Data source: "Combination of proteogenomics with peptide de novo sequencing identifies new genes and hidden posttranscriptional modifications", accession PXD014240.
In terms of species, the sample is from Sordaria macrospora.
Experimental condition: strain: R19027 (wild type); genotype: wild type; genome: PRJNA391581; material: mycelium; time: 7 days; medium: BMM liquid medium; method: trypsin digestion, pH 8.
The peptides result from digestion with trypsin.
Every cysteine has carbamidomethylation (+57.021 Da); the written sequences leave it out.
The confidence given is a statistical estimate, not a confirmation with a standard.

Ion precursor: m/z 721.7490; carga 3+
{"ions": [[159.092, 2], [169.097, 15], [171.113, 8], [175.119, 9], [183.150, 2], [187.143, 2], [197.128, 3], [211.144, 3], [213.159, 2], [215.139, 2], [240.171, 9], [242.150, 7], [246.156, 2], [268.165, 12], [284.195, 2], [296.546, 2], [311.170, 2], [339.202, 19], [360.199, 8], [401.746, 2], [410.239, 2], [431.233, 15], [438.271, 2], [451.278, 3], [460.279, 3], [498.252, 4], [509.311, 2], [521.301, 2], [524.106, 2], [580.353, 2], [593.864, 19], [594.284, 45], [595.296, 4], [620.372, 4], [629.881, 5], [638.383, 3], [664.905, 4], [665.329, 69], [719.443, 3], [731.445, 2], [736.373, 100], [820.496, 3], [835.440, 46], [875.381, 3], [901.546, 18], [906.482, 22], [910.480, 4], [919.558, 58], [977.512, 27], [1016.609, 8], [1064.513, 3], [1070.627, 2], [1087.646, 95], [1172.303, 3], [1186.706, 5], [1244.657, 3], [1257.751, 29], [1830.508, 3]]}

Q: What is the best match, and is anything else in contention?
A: APLPLQVTVPAVAAVAAYANAR
Est. probability: 0.99

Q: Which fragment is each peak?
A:
m/z 736.373: y7
m/z 1087.646: b11
m/z 665.329: y6
m/z 919.558: b9
m/z 835.440: y8
m/z 1257.751: b13
m/z 977.512: y10
m/z 906.482: y9
m/z 339.202: internal PLQ
m/z 901.546: b9-H2O
m/z 431.233: y4
m/z 169.097: b2
m/z 268.165: internal VPA
m/z 175.119: y1
m/z 1016.609: b10
m/z 360.199: y3
m/z 171.113: internal AV
m/z 242.150: internal LQ
m/z 1186.706: b12
m/z 620.372: b6
m/z 211.144: internal PL
m/z 1244.657: y13
m/z 820.496: b8
m/z 719.443: b7
m/z 638.383: internal PLQVTV
m/z 197.128: internal VP
m/z 1070.627: b11-NH3
m/z 438.271: internal PLQV
m/z 246.156: y2
m/z 410.239: internal PAVAA
m/z 183.150: internal PL-CO